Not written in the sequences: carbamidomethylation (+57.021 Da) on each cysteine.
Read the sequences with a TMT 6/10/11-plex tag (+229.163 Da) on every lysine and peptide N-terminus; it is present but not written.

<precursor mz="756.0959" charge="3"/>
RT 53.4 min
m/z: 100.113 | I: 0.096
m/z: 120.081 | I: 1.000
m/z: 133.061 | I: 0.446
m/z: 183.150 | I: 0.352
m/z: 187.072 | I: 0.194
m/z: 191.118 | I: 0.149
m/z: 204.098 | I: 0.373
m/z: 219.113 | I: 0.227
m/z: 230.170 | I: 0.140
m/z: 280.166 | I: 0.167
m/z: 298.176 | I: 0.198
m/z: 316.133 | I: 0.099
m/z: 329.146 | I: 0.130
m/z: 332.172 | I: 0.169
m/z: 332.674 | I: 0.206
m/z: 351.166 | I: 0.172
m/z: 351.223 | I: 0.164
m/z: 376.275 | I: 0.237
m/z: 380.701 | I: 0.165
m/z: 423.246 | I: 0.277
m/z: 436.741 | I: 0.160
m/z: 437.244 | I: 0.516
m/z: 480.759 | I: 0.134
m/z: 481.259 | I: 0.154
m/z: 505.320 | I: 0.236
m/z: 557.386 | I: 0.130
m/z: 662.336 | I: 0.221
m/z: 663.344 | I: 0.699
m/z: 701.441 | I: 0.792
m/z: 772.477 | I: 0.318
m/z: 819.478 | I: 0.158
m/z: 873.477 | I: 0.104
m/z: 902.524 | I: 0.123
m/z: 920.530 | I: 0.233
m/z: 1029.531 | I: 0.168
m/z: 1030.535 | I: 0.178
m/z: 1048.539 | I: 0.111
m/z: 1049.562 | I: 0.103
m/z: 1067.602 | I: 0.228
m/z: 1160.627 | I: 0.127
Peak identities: 376.275 y_1+; 505.320 y_2+; 701.441 y_4+; 351.223 y_4++; 772.477 y_5+; 557.386 b_3+; 819.478 b_5+; 920.530 b_6+; 1067.602 b_7+; 902.524 b_6-H2O+; 329.146 int(VND); 120.081 Imm-F; 230.170 whole tag
Candidates:
1. TILFDTFVNDVAPVEK | confident, 99%
Chemical formula: C100[13C]8H170N20[15N]2O30
Theoretical neutral mass: 2265.2662 Da
Intensity explained: 39%
Bond coverage: 8 of 15
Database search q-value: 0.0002
Order not fixed by the main ion series: T1-L3, F4-D5, V8-V11, P13-V14

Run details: The origin of the sample is Rattus norvegicus. Digested with trypsin. Recorded with HCD fragmentation (instrument: Q Exactive HF).